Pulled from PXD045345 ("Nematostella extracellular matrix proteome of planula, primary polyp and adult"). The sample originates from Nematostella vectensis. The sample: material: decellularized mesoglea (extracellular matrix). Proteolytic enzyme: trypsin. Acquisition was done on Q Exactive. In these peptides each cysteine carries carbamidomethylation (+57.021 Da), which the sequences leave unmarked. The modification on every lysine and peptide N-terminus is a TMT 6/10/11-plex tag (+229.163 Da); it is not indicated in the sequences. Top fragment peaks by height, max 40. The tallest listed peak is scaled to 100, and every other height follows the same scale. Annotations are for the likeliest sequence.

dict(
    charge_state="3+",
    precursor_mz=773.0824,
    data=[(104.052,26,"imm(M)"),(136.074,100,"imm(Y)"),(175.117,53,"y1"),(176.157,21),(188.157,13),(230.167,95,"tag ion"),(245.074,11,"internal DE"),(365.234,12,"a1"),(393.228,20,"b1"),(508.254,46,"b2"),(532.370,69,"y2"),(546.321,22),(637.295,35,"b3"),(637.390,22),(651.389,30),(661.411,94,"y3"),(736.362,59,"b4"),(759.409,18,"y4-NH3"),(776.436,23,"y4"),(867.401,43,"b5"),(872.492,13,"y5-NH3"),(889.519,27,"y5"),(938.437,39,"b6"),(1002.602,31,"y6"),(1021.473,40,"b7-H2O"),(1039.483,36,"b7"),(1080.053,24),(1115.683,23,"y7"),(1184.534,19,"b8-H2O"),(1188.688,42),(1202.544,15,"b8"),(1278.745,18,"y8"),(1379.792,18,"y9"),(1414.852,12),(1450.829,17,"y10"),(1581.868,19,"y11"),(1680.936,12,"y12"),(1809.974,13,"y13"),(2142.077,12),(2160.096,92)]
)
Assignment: YDEVMATYLLLDEKR, 0.99
PTMs: only the fixed ones
Molecular formula: C99[13C]8H171N21[15N]2O31S
Intensity explained: 78%
Bonds covered: 14 of 14
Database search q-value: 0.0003
Species: Nematostella vectensis
Precursor neutral mass: 2316.225 Da
Order not fixed by the main ion series: none